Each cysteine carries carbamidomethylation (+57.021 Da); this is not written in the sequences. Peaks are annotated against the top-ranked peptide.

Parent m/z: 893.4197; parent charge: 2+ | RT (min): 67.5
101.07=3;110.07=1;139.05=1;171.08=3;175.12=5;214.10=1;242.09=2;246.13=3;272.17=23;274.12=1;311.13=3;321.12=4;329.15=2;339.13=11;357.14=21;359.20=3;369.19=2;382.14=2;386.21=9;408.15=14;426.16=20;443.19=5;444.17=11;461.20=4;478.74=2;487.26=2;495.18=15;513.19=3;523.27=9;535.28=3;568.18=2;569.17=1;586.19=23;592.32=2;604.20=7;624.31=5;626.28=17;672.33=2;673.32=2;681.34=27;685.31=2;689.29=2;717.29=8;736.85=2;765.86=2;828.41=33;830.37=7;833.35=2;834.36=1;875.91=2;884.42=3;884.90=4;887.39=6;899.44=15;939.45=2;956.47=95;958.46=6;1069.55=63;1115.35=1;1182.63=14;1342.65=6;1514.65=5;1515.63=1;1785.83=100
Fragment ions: y1 +R = 175.12 | y2 +P = 272.17 | y3 +N = 386.21 | y4 +H = 523.27 | y5 +T = 624.31 | y6 +G = 681.34 | y7 +F = 828.41 | y8 +A = 899.44 | y9 +G = 956.47 | y9²⁺ = 478.74 | y10 +L = 1069.55 | y10²⁺ = 535.28 | y11 +I = 1182.63 | y12 +C = 1342.65 | y14²⁺ +TS = 765.86 | b4 = 357.14 | b5 +S = 444.17 | b6 +C = 604.20 | b7 +I = 717.29 | b8 +L = 830.37 | b9 +G = 887.39 | b15 = 1514.65 | y3-NH3 = 369.19 | y9-NH3 = 939.45 | b4-H2O = 339.13 | b5-H2O = 426.16 | b6-H2O = 586.19 | a4 = 329.15 | a7 = 689.29 | p-H2O²⁺ = 884.42 | p-NH3²⁺ = 884.90 | p = 1785.83 | int. CI-CO = 246.13 | int. CI = 274.12 | imm(Q) = 101.07 | imm(H) = 110.07
Peptide candidates:
#1 [Gln->pyro-Glu]-QGSTSCILGAFGTHNPR (99%)
PTMs: cyclisation to pyroglutamate on the N-terminus; Elemental formula: C75H116N24O25S; Calculated monoisotopic mass: 1784.8264 Da; Precursor error: -0.9 ppm; Matched intensity: 84%; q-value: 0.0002; Neutral mass: 1784.825 Da; Residues whose order the peaks leave open: Q1-S3

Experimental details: Species of origin: Drosophila melanogaster. Experimental condition: strain: w1118; material: sperm from seminal vesicles; time: 7 days old; medium: cornmeal medium. The peptides result from digestion with trypsin. Tandem mass spectra were obtained on Q Exactive.